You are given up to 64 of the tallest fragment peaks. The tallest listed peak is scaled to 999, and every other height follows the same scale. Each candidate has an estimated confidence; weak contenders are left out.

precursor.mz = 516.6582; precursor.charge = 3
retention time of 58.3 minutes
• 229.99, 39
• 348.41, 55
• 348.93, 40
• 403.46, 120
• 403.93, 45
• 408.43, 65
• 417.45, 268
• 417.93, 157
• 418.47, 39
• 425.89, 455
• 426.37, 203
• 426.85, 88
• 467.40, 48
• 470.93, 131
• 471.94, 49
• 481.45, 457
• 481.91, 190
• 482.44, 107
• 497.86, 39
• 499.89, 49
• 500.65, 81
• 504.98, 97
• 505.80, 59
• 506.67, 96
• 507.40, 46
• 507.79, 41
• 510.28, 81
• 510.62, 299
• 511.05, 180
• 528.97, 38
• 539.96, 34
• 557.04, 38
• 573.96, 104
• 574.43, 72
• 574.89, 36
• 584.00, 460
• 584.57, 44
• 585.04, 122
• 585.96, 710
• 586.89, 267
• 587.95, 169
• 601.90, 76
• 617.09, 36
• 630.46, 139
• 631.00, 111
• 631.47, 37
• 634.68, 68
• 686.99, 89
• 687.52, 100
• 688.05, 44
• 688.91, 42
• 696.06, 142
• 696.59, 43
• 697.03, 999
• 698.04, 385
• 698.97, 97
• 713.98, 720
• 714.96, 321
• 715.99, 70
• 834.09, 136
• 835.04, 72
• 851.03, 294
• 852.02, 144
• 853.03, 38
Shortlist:
* (tmt)-LQILHQGQLLR, almost certain
Precursor error: +1.1 ppm
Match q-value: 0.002
Protein: Chordin (CHRD, Q9H2X0)
Protein positions: 336-346
Measured neutral mass: 1546.953 Da
Fragment assignments: y4+ at 528.97; y5+ +G at 585.96; y6+ +Q at 713.98; y7+ +H at 851.03; y7++ at 425.89; b2+ +(tmt)-LQ at 470.93; b3+ +I at 584.00; b4+ +L at 697.03; b5+ +H at 834.09; b6++ +Q at 481.45; b8++ +GQ at 573.96; b9++ +L at 630.46; b10++ +L at 687.52; b2+ iso1 at 471.94; y5+ iso1 at 586.89; b4+ iso1 at 698.04; y6+ iso1 at 714.96; b5+ iso1 at 835.04; y7+ iso1 at 852.02

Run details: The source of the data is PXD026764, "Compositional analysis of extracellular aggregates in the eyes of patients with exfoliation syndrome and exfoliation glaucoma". The sample derives from Homo sapiens. Capsules decellularized, lysed in SDS, S-trap trypsin digestion, TMT 11-plex labeling, pH 9 reversed-phase step elution by ACN percentage, then low-pH C18 nanoLC on Orbitrap Fusion with MS3 reporter detection. Conditions of this sample: material: lens capsule; fraction: 35% acetonitrile elution step. The peptides result from digestion with trypsin. For these measurements the instrument was Orbitrap Fusion and fragmentation was done by CID. Fragment m/z values are accurate only to about 0.5.